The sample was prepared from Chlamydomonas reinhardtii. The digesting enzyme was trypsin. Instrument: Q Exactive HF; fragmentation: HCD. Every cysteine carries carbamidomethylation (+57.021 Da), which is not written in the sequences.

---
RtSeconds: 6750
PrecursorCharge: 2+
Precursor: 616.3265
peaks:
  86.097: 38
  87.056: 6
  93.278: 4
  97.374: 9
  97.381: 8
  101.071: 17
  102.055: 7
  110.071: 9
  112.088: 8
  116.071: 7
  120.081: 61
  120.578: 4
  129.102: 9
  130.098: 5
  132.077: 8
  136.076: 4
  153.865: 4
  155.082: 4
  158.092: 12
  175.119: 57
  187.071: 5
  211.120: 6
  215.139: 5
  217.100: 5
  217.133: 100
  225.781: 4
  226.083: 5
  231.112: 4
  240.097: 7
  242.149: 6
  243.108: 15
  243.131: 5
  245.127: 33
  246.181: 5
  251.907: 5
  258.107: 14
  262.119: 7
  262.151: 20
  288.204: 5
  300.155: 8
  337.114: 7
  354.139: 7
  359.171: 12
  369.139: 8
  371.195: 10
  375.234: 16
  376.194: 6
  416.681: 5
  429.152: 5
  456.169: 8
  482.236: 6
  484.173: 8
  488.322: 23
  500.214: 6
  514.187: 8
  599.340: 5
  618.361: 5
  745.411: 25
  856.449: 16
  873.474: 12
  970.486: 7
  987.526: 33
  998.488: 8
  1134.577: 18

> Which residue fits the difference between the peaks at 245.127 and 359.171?
Gap of 114.044 observed, consistent with residue mass 114.043 for asparagine (N).

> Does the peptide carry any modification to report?
No reportable modification.

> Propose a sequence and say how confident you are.
PFNQQEILSR, almost certain

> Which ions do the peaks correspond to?
y1 175.119
y2 262.151
y3 375.234
y4 488.322
y6 745.411
y7 873.474
y8 987.526
y9 1134.577
b2 245.127
b3 359.171
b8 970.486
y1-NH3 158.092
y5-H2O 599.340
y7-NH3 856.449
a2 217.133
int. EI-CO 215.139
int. QE-H2O 240.097
int. NQ 243.108
int. EI 243.131
int. QE 258.107
int. FN 262.119
imm(L/I) 86.097
imm(N) 87.056
imm(Q) 101.071
imm(E) 102.055
imm(R-NH3) 112.088
imm(F) 120.081

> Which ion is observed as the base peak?
The peak at m/z 217.133 is assigned to a2, which represents the first 2 residues (PF), charge 1+, minus CO.

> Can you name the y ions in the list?
y1, y2, y3, y4, y6, y7, y8 and y9.

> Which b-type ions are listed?
b2, b3 and b8.

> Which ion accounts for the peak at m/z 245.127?
m/z 245.127 is due to b2, that is, the first 2 residues (PF), charge 1+.